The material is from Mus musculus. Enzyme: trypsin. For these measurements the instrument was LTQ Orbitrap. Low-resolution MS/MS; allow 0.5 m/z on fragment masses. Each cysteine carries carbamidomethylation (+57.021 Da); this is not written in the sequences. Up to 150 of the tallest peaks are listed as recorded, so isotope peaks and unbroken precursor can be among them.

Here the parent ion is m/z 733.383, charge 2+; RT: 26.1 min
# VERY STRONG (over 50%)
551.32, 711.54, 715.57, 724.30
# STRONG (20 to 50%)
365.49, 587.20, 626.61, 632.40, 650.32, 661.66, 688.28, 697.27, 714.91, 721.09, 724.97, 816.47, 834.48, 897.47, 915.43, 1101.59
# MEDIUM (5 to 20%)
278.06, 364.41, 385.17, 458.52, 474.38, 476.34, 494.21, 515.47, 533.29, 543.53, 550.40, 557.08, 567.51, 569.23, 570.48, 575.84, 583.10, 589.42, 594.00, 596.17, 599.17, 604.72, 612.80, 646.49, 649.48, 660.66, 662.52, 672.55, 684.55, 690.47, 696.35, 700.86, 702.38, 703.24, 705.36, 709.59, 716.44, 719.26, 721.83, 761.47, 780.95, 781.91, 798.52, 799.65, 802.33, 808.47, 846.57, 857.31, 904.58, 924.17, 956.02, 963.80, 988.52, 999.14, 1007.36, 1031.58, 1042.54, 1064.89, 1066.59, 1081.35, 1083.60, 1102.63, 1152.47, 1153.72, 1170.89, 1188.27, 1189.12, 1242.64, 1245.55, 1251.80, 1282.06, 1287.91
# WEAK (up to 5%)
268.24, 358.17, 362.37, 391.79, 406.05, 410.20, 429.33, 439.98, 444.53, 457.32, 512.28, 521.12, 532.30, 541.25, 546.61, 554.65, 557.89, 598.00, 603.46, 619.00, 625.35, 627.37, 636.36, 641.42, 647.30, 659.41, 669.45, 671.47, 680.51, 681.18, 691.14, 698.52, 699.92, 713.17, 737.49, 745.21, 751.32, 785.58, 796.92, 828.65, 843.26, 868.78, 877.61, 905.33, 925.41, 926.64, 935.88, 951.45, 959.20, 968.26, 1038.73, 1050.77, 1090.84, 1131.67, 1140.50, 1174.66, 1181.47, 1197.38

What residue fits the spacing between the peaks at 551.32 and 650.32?
The peaks are 99.00 apart, matching valine (V) with residue mass 99.07.

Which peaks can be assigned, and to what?
724.30 (prec-H2O^2), 551.32 (y5), 915.43 (b10), 1101.59 (b12), 650.32 (y6), 816.47 (b9), 834.48 (y8), 365.49 (y3), 632.40 (b7 or y6-H2O), 897.47 (b10-H2O), 1083.60 (b12-H2O), 798.52 (b9-H2O), 533.29 (y5-H2O), 494.21 (y4), 1102.63 (b12 iso1), 476.34 (y4-H2O)

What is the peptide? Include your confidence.
LASGSSELAVGESPR[Label:13C(6)]
Posterior probability: 99%

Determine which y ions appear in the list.
y3, y4, y5, y6 and y8.